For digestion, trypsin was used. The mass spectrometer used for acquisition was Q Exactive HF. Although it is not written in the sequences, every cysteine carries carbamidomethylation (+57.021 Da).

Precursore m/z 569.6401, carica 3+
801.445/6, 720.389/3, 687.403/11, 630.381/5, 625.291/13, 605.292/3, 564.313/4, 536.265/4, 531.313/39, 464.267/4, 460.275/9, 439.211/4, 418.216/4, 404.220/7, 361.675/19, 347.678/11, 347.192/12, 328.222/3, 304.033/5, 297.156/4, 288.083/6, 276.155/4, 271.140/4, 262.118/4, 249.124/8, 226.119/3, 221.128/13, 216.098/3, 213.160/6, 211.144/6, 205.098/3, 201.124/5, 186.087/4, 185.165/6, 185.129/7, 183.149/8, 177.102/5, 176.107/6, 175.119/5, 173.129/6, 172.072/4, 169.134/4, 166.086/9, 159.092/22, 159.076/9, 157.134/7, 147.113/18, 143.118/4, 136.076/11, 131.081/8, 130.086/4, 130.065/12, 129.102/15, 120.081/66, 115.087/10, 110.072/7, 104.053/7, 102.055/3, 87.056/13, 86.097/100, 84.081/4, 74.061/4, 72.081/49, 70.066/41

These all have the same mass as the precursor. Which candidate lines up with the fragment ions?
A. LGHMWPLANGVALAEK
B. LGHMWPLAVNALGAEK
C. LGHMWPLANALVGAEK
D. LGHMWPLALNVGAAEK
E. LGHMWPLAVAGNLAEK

Answer A: LGHMWPLANGVALAEK.

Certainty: almost certain, 99%
Peak labels: 147.113 y1, 74.061 y1(2+), 276.155 y2, 347.192 y3, 460.275 y4, 531.313 y5, 630.381 y6, 687.403 y7, 801.445 y8, 439.211 b4, 625.291 b5, 361.675 b6(2+), 418.216 b7(2+), 129.102 y1-H2O, 130.086 y1-NH3, 143.118 a2, 157.134 int(LA-CO), 172.072 int(NG), 183.149 int(PL-CO), 185.129 int(LA), 186.087 int(AN), 211.144 int(PL), 271.140 int(NGV), 70.066 immonium P, 72.081 immonium V, 84.081 immonium K-NH3, 86.097 immonium L/I, 87.056 immonium N, 102.055 immonium E, 104.053 immonium M, 110.072 immonium H, 159.092 immonium W